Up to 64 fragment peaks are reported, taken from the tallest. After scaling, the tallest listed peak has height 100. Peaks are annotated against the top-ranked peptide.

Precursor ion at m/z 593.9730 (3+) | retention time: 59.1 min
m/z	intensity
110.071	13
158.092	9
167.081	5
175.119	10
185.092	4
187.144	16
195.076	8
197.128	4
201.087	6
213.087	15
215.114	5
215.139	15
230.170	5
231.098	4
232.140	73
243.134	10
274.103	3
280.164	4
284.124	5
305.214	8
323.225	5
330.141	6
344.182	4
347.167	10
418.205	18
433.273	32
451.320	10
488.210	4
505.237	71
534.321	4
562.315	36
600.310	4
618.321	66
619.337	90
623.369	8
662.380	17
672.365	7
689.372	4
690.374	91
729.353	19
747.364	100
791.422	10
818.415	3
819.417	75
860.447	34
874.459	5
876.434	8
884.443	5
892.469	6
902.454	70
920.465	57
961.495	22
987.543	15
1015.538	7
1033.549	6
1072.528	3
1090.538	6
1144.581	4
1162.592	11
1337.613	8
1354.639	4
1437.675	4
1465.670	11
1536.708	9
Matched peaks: 175.119 is y1 +R, 232.140 is y2 +G, 347.167 is y3 +D, 418.205 is y4 +A, 505.237 is y5 +S, 618.321 is y6 +L, 747.364 is y7 +E, 860.447 is y8 +L, 961.495 is y9 +T, 1090.538 is y10 +E, 433.273 is b1 +(+304.21)-Q, 562.315 is b2 +E, 619.337 is b3 +G, 690.374 is b4 +A, 819.417 is b5 +E, 920.465 is b6 +T, 1033.549 is b7 +L, 1162.592 is b8 +E, 158.092 is y1-NH3, 215.114 is y2-NH3, 330.141 is y3-NH3, 488.210 is y5-NH3, 600.310 is y6-H2O, 729.353 is y7-H2O, 1072.528 is y10-H2O, 672.365 is b4-H2O, 902.454 is b6-H2O, 1015.538 is b7-H2O, 1144.581 is b8-H2O, 534.321 is a2, 662.380 is a4, 791.422 is a5, 892.469 is a6, 187.144 is int(TL-CO), 197.128 is int(TL-H2O), 201.087 is int(AE), 213.087 is int(ET-H2O), 215.139 is int(TL), 231.098 is int(ET), 243.134 is int(LE), 274.103 is int(SAD), 344.182 is int(ETL), 305.214 is intact tag
Potential peptides:
1) (+304.21)-QEGAETLELSADGR [99%]
Matched intensity: 88%
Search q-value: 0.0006
Precursor neutral mass: 1778.897 Da
Residues the ladder does not order: none

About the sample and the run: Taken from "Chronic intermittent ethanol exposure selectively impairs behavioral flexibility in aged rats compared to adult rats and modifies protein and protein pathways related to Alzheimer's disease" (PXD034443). Origin (species): Rattus norvegicus. Conditions of this sample: material: hippocampus; time: young adult (8 weeks old at start); tmt mix: ethanol gavage and water gavage rats; fraction: 5. The protease here was trypsin. MS instrument: Q Exactive HF.